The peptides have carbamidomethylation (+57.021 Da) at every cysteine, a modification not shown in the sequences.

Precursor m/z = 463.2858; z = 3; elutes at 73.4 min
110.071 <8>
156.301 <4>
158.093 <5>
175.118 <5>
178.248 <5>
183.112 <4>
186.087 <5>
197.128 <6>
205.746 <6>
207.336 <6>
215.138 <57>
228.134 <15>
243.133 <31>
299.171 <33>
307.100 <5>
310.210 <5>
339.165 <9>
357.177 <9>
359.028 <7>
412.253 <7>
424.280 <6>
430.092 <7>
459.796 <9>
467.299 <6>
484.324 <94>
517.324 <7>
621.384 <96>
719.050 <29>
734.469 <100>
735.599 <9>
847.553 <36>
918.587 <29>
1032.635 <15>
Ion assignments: 175.118 -> y1 +R | 484.324 -> y4 +PIV | 621.384 -> y5 +H | 734.469 -> y6 +I | 847.553 -> y7 +I | 424.280 -> y7(2+) | 918.587 -> y8 +A | 459.796 -> y8(2+) | 1032.635 -> y9 +N | 243.133 -> b2 +LE | 158.093 -> y1-17 | 467.299 -> y4-17 | 215.138 -> a2 | 186.087 -> NA internal | 228.134 -> LN internal | 299.171 -> LNA internal | 310.210 -> PIV internal | 339.165 -> ELN-18 internal | 357.177 -> ELN internal | 412.253 -> LNAI internal | 110.071 -> immonium H
Top candidate: LELNAIIHPIVR 0.99
PTMs: none
Formula: C64H110N18O16
Calculated monoisotopic mass: 1386.8347 Da
Source protein: Dephospho-CoA kinase (coaE, P63830)
Organism: Staphylococcus aureus

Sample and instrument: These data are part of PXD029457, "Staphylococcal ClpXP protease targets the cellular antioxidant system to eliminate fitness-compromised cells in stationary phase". Sample species: Staphylococcus aureus. Enzyme: trypsin. The peptides were measured on Orbitrap Fusion Lumos.